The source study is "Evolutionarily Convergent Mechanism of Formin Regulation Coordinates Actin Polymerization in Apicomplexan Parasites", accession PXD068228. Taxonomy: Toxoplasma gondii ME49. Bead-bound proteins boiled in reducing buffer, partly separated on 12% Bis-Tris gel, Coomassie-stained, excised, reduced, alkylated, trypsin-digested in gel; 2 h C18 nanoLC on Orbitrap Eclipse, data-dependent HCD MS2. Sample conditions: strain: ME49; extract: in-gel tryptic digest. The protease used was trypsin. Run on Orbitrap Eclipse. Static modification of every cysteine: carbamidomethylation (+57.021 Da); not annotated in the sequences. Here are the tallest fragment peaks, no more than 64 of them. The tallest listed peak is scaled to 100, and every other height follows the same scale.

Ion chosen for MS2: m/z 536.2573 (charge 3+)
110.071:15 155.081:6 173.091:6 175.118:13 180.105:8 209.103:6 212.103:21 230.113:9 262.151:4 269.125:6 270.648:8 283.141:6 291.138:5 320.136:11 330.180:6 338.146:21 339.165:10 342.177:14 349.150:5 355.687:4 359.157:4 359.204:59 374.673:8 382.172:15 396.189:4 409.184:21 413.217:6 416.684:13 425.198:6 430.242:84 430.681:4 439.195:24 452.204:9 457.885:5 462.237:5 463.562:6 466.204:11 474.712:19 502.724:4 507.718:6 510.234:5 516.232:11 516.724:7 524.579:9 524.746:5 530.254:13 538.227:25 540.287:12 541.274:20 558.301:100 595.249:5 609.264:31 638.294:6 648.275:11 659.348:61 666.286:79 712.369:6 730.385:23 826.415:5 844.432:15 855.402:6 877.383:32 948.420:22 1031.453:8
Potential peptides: {"AEHAEAGPNATQAPSR": "99%"}
Modifications: none; Calculated monoisotopic mass: 1605.7495 Da; Backbone bonds with an ion: 13 of 15; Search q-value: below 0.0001
What each peak is: [(110.071, "Imm-H"), (155.081, "internal-GP"), (173.091, "a2"), (175.118, "y1"), (180.105, "y3²⁺"), (209.103, "internal-HA"), (212.103, "internal-PN"), (230.113, "internal-TQ"), (262.151, "y2"), (269.125, "internal-GPN"), (270.648, "y5-H2O²⁺"), (283.141, "internal-PNA"), (320.136, "b3-H2O"), (330.180, "y6²⁺"), (338.146, "b3"), (342.177, "y3-NH3"), (359.204, "y3"), (382.172, "b8²⁺"), (409.184, "b4"), (413.217, "y4-NH3"), (430.242, "y4"), (430.681, "b9-NH3²⁺"), (439.195, "b9²⁺"), (462.237, "y9-H2O²⁺"), (466.204, "b10-NH3²⁺"), (474.712, "b10²⁺"), (510.234, "a5"), (516.232, "b11-H2O²⁺"), (516.724, "b11-NH3²⁺"), (530.254, "precursor-H2O³⁺"), (538.227, "b5"), (540.287, "y5-H2O"), (541.274, "y5-NH3"), (558.301, "y5"), (609.264, "b6"), (638.294, "a7"), (648.275, "b7-H2O"), (659.348, "y6"), (666.286, "b7"), (712.369, "y7-H2O"), (730.385, "y7"), (826.415, "y8-H2O"), (844.432, "y8"), (877.383, "b9"), (948.420, "b10"), (1031.453, "b11-H2O")]